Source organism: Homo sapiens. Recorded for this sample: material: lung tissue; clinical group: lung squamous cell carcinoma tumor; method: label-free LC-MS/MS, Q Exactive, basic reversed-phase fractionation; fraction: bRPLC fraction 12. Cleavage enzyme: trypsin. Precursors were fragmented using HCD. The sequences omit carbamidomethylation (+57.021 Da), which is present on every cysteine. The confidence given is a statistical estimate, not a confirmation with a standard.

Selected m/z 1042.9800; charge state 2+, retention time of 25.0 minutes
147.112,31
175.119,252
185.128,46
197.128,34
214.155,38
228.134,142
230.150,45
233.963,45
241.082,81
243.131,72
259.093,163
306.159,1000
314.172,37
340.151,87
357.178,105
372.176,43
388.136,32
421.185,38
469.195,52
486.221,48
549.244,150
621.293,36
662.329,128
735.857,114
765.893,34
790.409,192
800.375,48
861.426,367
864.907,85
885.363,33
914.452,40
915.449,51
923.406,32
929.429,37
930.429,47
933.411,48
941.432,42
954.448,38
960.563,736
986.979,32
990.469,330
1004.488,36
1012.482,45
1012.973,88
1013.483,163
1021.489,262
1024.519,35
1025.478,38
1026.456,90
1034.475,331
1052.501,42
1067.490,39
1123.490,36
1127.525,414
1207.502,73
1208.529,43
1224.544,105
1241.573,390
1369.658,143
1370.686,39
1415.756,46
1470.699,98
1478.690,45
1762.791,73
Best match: (carb)-ALEEETKNHEAQIQDMR
Assignment confidence: highly likely, 90%
Lower-ranked matches: none
Formula: C84H137N27O33S
Calculated monoisotopic mass: 2083.9593 Da
Matched intensity: 65%
Source protein: Myosin-10 (MYH10, P35580)
Position in protein: 1182-1198
Identified fragments:
y1: 175.119
b2: 228.134
int(TK): 230.150
int(EE-H2O): 241.082
int(LE): 243.131
int(EE): 259.093
y2: 306.159
b3: 357.178
int(LEE): 372.176
int(EEE): 388.136
y3: 421.185
b4: 486.221
y4: 549.244
y10++: 621.293
y5: 662.329
y12++: 735.857
y13++: 800.375
y7: 861.426
y14++: 864.907
y15++: 929.429
b8-NH3: 941.432
y8: 990.469
precursor-NH3++: 1034.475
y9: 1127.525
b10-NH3: 1207.502
b10: 1224.544
y10: 1241.573
y11: 1369.658
y12: 1470.699
b15-NH3: 1762.791